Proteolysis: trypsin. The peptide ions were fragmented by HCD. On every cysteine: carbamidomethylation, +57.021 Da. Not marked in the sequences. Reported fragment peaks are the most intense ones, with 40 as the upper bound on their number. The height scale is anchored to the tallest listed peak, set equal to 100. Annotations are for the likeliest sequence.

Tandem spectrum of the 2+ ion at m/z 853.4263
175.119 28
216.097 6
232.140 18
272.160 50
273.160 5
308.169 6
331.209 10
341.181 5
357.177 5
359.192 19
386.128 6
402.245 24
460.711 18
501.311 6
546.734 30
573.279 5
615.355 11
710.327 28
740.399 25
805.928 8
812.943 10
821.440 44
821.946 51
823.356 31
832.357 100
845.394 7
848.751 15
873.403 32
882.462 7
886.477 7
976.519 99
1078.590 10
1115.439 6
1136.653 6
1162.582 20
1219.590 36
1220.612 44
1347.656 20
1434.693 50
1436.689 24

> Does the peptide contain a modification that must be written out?
Yes, report acetylation on the N-terminus.

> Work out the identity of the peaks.
175.119: y_1 +R
232.140: y_2 +G
331.209: y_3 +V
402.245: y_4 +A
501.311: y_5 +V
615.355: y_6 +N
976.519: y_9 +PTY
1162.582: y_11 +GE
1347.656: y_13 +QG
1434.693: y_14 +S
272.160: b_2 +[Acetyl]-TK
359.192: b_3 +S
573.279: y_11-NH3²⁺
341.181: b_3-H2O
216.097: internal SQ

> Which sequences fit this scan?
[Acetyl]-TKSQGGEPTYNVAVGR
Conf.: secure, 99%

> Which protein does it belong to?
Profilin-2 (PFN2, P35080), residues 90 to 105.

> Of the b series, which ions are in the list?
b2 and b3.

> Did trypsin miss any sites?
Cleavage was missed after K2, for a total of 1.

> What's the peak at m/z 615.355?
The ion observed at m/z 615.355 is y_6. It represents the last 6 residues (NVAVGR), charge 1+.